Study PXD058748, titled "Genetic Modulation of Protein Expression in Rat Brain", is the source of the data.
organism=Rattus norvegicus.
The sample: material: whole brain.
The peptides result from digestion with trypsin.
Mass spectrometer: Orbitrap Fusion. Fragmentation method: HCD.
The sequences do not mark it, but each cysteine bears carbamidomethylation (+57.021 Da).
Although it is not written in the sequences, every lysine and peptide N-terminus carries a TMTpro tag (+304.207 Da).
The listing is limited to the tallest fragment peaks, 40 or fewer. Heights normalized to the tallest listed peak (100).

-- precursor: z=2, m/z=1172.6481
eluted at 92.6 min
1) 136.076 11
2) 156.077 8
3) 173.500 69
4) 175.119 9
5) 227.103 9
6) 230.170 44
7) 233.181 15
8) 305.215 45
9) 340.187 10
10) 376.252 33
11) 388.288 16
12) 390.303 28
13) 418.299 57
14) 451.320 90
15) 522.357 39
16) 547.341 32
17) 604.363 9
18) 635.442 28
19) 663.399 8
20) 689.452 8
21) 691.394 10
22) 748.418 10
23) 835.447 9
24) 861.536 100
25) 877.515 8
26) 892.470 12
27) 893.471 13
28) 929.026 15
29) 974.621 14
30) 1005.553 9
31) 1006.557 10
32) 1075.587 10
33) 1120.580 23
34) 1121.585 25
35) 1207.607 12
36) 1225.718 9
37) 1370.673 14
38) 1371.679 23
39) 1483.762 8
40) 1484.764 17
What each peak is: 136.08 = imm(Y), 227.10 = int(PE), 305.22 = tag ion, 340.19 = int(LPE), 390.30 = a1, 418.30 = b1, 451.32 = y1, 522.36 = y2, 547.34 = b2, 604.36 = b3, 635.44 = y3, 663.40 = a4, 691.39 = b4, 748.42 = b5, 835.45 = b6, 861.54 = y5, 892.47 = b7, 893.47 = b7 M+1, 974.62 = y6, 1005.55 = b8, 1006.56 = b8 M+1, 1120.58 = b9, 1121.59 = b9 M+1, 1207.61 = b10, 1370.67 = b11, 1371.68 = b11 M+1, 1483.76 = b12
First choice: LEGSGSGLDSYLPELAK [almost certain, 99%]
Monoisotopic mass: 2343.2819 Da; Error: -0.1 ppm; Intensity explained: 72%; Protein match: Dedicator of cytokinesis 9 (Dock9, F1LSM8)